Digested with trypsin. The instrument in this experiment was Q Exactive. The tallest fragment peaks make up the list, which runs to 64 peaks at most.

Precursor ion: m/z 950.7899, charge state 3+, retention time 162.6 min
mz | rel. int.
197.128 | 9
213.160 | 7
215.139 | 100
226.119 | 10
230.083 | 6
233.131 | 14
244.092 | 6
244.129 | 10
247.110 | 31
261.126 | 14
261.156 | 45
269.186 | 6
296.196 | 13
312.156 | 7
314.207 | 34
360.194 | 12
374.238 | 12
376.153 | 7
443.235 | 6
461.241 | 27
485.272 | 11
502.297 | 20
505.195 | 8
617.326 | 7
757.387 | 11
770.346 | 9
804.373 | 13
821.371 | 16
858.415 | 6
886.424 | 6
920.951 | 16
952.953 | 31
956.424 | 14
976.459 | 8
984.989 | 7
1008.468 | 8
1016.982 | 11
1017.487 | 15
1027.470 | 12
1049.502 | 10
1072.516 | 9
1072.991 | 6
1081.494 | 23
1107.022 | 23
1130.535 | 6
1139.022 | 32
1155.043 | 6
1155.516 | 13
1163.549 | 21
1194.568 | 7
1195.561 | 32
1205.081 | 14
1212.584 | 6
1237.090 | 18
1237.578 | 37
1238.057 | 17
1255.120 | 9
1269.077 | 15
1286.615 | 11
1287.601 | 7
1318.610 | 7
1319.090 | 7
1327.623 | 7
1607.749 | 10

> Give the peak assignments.
215.139 is b(2); 261.156 is y(2); 314.207 is b(3); 1139.022 is y(19)++; 1195.561 is y(20)++; 247.110 is internal-VM[+15.9949]; 952.953 is y(16)++; 461.241 is b(4); 1081.494 is y(18)++; 1107.022 is y(19)-CH4SO++; 502.297 is y(4); 920.951 is y(16)-CH4SO++; 1017.487 is y(17)++ 13C; 1269.077 is y(21)++; 233.131 is internal-M[+15.9949]L-CO; 261.126 is internal-M[+15.9949]L; 296.196 is b(3)-H2O; 360.194 is internal-LVM[+15.9949]; 374.238 is y(3); 757.387 is y(7)-CH4SO; 1286.615 is y(22)-CH4SO++; 1016.982 is y(17)++; 485.272 is y(4)-NH3; 244.129 is y(2)-NH3; 1049.502 is y(18)-CH4SO++; 197.128 is b(2)-H2O; 1008.468 is y(17)-NH3++; 505.195 is internal-M[+15.9949]LDE; 617.326 is y(5); 984.989 is y(17)-CH4SO++; 376.153 is internal-M[+15.9949]LD; 1318.610 is y(22)++; 213.160 is internal-LV; 1072.991 is y(18)-NH3++; 244.092 is internal-DQ; 886.424 is y(8)-CH4SO; 443.235 is b(4)-H2O

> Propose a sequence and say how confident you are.
TLVM[+15.9949]LDEQGEQLERIEEGM[+15.9949]DQINK
Confidence: very high, 99%

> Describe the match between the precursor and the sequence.
A theoretical m/z of 950.7880 puts the error at +2.0 ppm.

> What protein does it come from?
Synaptosomal-associated protein 25-A (snap25a, Q5TZ66), residues 46 to 69 (not unique: other genes encoding it, 1).